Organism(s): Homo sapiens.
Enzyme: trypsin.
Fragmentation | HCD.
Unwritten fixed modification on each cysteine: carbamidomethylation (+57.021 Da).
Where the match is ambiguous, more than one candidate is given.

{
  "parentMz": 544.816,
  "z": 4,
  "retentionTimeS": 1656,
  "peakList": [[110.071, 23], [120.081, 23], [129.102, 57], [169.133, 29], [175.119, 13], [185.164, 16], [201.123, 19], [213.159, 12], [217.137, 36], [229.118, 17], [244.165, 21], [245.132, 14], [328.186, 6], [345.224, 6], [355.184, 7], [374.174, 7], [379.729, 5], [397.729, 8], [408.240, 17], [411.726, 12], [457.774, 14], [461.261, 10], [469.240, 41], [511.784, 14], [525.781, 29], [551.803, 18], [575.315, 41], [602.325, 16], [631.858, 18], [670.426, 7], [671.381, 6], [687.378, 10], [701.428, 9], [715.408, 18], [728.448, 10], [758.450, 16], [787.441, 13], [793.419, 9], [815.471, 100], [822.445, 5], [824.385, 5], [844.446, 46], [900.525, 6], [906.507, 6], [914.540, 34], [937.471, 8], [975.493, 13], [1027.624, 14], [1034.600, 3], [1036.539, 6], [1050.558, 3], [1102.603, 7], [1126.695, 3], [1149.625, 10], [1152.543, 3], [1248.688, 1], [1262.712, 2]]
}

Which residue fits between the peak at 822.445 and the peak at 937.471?
Taking the difference yields 115.026, in agreement with aspartate (D), residue mass 115.027.

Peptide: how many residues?
A total of 20 residues.

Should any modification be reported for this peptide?
None.

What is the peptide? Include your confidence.
1. LDKSQIHDIVLVGGSTRIPK: firm

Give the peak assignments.
110.071 [H immonium], 129.102 [y1-H2O+], 185.164 [internal-IV-CO], 201.123 [a2+], 213.159 [internal-IV], 229.118 [b2+], 244.165 [y2+], 328.186 [internal-DIV], 379.729 [y7++], 408.240 [y8++], 411.726 [b7++], 457.774 [y9++], 469.240 [b8++], 525.781 [b9++], 575.315 [b10++], 631.858 [b11++], 701.428 [y6+], 758.450 [y7+], 815.471 [y8+], 822.445 [b7+], 914.540 [y9+], 937.471 [b8+], 1027.624 [y10+], 1050.558 [b9+], 1126.695 [y11+], 1149.625 [b10+], 1262.712 [b11+]

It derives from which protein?
Heat shock cognate 71 kDa protein (HSPA8, P11142), residues 326 to 345.

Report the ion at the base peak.
The signal at m/z 815.471 corresponds to y8+, namely the last 8 residues (GGSTRIPK), charge 1+.

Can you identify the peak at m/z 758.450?
m/z 758.450 is due to y7+, that is, the last 7 residues (GSTRIPK), charge 1+.

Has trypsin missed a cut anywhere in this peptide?
Cleavage did not occur after K3 and R17; the total is 2.